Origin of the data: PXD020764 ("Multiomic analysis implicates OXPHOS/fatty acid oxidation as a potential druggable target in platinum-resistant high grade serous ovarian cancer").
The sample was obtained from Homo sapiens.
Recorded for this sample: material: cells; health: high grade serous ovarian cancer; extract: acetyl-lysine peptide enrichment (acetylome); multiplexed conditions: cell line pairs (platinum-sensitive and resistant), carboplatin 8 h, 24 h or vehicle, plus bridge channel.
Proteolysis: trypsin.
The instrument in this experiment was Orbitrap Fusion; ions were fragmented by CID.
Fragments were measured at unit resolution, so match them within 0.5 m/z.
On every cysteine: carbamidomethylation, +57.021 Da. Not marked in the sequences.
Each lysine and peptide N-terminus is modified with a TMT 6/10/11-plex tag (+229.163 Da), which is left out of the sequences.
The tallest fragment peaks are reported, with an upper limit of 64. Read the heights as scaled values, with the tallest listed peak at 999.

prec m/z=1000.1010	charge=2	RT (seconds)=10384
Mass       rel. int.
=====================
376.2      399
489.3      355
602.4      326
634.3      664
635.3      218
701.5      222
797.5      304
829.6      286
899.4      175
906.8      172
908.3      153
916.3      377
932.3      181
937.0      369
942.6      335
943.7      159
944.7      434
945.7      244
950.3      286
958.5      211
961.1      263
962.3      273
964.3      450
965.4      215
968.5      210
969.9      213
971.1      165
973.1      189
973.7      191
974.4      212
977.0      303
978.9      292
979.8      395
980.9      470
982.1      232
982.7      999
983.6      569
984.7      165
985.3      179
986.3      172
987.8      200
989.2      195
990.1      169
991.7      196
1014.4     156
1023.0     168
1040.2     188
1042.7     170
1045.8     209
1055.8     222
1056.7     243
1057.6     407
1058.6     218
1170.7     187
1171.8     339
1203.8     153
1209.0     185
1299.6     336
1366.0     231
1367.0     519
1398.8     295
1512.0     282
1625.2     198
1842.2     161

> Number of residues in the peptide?
Residues: 13.

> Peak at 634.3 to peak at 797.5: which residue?
The separation is 163.2, consistent with tyrosine (Y) at residue mass 163.1.

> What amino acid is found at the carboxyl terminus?
The residue is lysine (K).

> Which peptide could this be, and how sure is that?
TTSDYFLLQVLLK
Reliability: 0.99
Could also be: nothing close

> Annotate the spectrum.
- 376.2: y1
- 489.3: y2
- 602.4: y3
- 701.5: y4
- 829.6: y5
- 942.6: y6
- 1055.8: y7
- 1366.0: y9
- 634.3: b4
- 797.5: b5
- 1057.6: b7
- 1170.7: b8
- 635.3: b4 isotope
- 943.7: y6 isotope
- 1058.6: b7 isotope

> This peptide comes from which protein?
SUMO-activating enzyme subunit 1 (SAE1, Q9UBE0), residues 236 to 248.

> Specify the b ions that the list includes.
b4, b5, b7 and b8.

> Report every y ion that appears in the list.
y1, y2, y3, y4, y5, y6, y7 and y9.